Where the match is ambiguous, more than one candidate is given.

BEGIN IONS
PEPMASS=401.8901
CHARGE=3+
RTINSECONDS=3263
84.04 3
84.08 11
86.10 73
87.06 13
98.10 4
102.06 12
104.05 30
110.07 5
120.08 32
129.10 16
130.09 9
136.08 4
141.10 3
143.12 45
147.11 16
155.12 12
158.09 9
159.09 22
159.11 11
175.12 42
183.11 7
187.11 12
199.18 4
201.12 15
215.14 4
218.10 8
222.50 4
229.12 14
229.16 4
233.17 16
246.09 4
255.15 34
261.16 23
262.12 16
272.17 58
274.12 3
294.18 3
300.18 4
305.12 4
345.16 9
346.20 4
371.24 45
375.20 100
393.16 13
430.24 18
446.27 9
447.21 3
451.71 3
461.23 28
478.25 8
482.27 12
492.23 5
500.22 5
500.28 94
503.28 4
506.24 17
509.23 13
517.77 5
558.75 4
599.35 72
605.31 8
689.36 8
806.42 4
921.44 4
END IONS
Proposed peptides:
1) IFNMVVEVPR	almost certain
Modified residues: none; Precursor error: +0.3 ppm; Bonds covered: 8 of 9; From protein: Inorganic pyrophosphatase (PSYICH_LOCUS2874, A0A9P0CF18); Observed mass: 1202.648 Da; Order not shown by the fragments: I1-F2
Interpreted peaks: 84.04 [imm. E-H2O] | 86.10 [imm. L/I] | 87.06 [imm. N] | 102.06 [imm. E] | 104.05 [imm. M] | 120.08 [imm. F] | 158.09 [y1-NH3] | 175.12 [y1] | 201.12 [internal VE-CO] | 218.10 [internal NM-CO] | 229.12 [internal VE] | 233.17 [a2] | 246.09 [internal NM] | 255.15 [y2-NH3] | 261.16 [b2] | 262.12 [internal FN] | 272.17 [y2] | 300.18 [y5(2+)] | 345.16 [internal NMV] | 371.24 [y3] | 375.20 [b3] | 393.16 [internal FNM] | 478.25 [a4] | 482.27 [y4-H2O] | 492.23 [internal FNMV] | 500.28 [y4] | 506.24 [b4] | 599.35 [y5] | 605.31 [b5]

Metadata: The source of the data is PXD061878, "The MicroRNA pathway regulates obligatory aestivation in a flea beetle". The origin of the sample is Psylliodes chrysocephalus. The study asks whether the microRNA pathway regulates obligatory summer dormancy (aestivation) in the cabbage stem flea beetle. Female adults fed dsRNA against Dicer-1 and Drosha, or control dsRNA against GFP, were sampled before aestivation (5 days) and during aestivation (15 days), with controls also at 30 days. Whole-body proteomes were compared by label-free quantification. Sample details: material: whole body, adult females (pool of 4). The proteins underwent trypsin digestion. MS instrument: Q Exactive | fragmentation: HCD.